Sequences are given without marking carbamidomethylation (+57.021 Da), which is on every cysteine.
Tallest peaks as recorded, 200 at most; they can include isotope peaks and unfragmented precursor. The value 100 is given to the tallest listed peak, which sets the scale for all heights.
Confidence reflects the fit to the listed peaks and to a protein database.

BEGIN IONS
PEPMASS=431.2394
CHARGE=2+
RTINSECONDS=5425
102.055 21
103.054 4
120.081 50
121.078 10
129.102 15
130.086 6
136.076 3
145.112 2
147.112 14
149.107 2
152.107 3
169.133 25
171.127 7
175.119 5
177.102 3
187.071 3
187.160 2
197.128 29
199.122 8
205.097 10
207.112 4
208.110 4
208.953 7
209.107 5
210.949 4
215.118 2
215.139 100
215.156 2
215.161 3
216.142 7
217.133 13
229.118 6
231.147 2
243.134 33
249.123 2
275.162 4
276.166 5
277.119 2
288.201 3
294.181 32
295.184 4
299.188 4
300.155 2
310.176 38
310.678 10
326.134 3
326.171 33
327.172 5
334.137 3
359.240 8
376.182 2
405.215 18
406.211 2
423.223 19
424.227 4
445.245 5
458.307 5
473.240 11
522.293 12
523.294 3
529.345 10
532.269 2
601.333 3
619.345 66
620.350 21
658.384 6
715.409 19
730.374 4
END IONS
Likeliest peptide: LEPVEFK
Estimated probability: 98%
PTMs: none; Calculated mass: 860.4644 Da; Precursor mass error: -0.1 ppm; Share of listed intensity explained: 76%; Protein: glutamate synthase (ferredoxin) (LOC112286024, A0A7I4EPB0); Location: 540-546; Organism: Physcomitrium patens; Measured neutral mass: 860.464 Da
What each peak is: immonium E at 102.055, immonium F at 120.081, y1-H2O at 129.102, y1-NH3 at 130.086, y1 at 147.112, internal PV-CO at 169.133, internal PV at 197.128, a2 at 215.139, a2 isotope at 216.142, internal VE at 229.118, b2 at 243.134, internal EF-CO at 249.123, internal EF at 277.119, y2 at 294.181, y2 isotope at 295.184, y5 2+ at 310.176, y5 2+ isotope at 310.678, internal EPV at 326.171, internal EPV isotope at 327.172, y3-H2O at 405.215, y3 at 423.223, y3 isotope at 424.227, internal PVEF at 473.240, y4 at 522.293, y4 isotope at 523.294, y5-H2O at 601.333, y5 at 619.345, y5 isotope at 620.350, y6-H2O at 730.374

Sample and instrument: Taxonomy: Physcomitrium patens. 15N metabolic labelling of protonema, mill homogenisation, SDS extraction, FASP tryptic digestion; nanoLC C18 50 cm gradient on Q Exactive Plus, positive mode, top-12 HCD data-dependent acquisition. Sample details: material: protonema; treatment: low light; mixed genotypes: wild type background (plastid roGFP2 sensor line) and gr1 knockout. The digesting enzyme was trypsin. The technique used to fragment the peptides was HCD.